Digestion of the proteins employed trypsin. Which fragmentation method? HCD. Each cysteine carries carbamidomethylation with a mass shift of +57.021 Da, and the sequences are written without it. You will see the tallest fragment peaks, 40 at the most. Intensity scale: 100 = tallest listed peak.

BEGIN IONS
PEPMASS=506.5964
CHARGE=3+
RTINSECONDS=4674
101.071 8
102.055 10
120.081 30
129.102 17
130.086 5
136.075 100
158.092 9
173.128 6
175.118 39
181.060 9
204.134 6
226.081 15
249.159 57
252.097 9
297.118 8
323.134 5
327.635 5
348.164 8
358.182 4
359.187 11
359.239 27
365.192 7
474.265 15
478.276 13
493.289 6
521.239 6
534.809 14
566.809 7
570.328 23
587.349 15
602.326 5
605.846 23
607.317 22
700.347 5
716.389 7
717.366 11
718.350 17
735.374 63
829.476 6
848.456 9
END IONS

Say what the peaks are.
[(175.118, "y1"), (359.239, "y3"), (570.328, "y5-NH3"), (474.265, "y4"), (226.081, "b2-H2O"), (587.349, "y5"), (534.809, "y9-CH4SO++"), (102.055, "a1"), (158.092, "y1-NH3"), (297.118, "b3-H2O"), (566.809, "y9++"), (716.389, "y6"), (493.289, "y8++"), (829.476, "y7"), (602.326, "y10++")]

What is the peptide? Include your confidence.
ENAAM[+15.9949]RLELDALR
Conf.: confident

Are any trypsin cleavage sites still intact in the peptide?
1 in total, after R6.

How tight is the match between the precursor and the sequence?
The expected m/z is 506.5962, making the error +0.4 ppm.

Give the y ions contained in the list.
y1, y3, y4, y5, y6, y7, y8, y9 and y10.

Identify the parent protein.
Transcription factor MafF (MAFF, Q9ULX9), residues 96 to 108.